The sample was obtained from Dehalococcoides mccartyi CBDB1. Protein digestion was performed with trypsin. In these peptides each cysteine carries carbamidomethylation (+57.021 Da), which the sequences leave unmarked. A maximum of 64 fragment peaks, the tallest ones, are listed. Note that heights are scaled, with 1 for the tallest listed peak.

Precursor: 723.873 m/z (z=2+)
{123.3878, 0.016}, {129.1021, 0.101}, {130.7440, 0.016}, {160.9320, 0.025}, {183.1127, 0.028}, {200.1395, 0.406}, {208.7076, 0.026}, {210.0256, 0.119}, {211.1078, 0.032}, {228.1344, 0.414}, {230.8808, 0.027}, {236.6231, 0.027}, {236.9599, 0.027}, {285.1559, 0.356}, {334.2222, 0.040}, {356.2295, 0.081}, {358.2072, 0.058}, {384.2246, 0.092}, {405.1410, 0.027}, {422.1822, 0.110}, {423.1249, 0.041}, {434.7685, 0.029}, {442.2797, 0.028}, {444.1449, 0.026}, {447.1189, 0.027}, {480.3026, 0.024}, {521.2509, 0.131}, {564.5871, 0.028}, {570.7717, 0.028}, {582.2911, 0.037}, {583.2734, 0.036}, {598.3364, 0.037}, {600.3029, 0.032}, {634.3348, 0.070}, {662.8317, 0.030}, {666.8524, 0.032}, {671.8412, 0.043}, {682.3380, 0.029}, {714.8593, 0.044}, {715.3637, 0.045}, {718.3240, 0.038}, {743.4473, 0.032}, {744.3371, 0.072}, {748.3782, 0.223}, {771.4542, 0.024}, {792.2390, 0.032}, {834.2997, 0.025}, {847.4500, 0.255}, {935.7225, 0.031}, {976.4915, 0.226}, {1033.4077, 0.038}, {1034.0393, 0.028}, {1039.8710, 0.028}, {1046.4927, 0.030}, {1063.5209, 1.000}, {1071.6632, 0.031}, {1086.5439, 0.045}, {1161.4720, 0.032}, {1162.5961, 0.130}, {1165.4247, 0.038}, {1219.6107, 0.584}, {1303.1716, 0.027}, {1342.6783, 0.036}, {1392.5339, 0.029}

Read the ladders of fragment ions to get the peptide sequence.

Converting the precursor at m/z 723.873 (2+) to neutral mass gives 1445.731 Da.

Reading the y ions from the C-terminus, with water plus a proton (19.018) as the start:
y 422.1822: +403.1644 = residues not identified by this step
y 521.2509: +99.0687 = V
y 634.3348: +113.0839 = L/I
y 748.3782: +114.0434 = N
y 847.4500: +99.0718 = V
y 976.4915: +129.0415 = E
y 1063.5209: +87.0294 = S
y 1162.5961: +99.0752 = V
y 1219.6107: +57.0146 = G
Intact peptide (MH+) less the final y ion: 227.13 = a gap that may be A + R, or L/I + N, or Q + V (this step gives no order)

b ladder, starting at 1.007 for a proton, read from the N-terminus:
b2 228.1344: +227.1271 = a gap that may be A + R, or L/I + N, or Q + V (this step gives no order)
b3 285.1559: +57.0215 = G
b4 384.2246: +99.0687 = V
b6 600.3029: +216.0783 = a gap that may be D + T, or E + S (this step gives no order)

These singly charged ions give only part of the sequence: <gap 227.1271>GVSEVNLV<gap 403.1644>. L = Leu or Ile.

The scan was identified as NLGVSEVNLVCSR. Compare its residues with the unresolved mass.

227.1271 = NL (calculated 227.127)
403.1644 = C[Carbamidomethyl]SR (calculated 403.164)
The whole peptide comes to 1445.730 Da, against 1445.731 measured.

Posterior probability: 0.99
Interpreted peaks: a2 = 200.1395 | b2-NH3 = 211.1078 | b2 = 228.1344 | b3 = 285.1559 | a4 = 356.2295 | b4 = 384.2246 | y3 = 422.1822 | y4 = 521.2509 | b6-H2O = 582.2911 | b6-NH3 = 583.2734 | b6 = 600.3029 | y5 = 634.3348 | y12(2+) = 666.8524 | b7-NH3 = 682.3380 | p-NH3(2+) = 715.3637 | y6 = 748.3782 | y7 = 847.4500 | y8 = 976.4915 | y9-NH3 = 1046.4927 | y9 = 1063.5209 | y10 = 1162.5961 | y11 = 1219.6107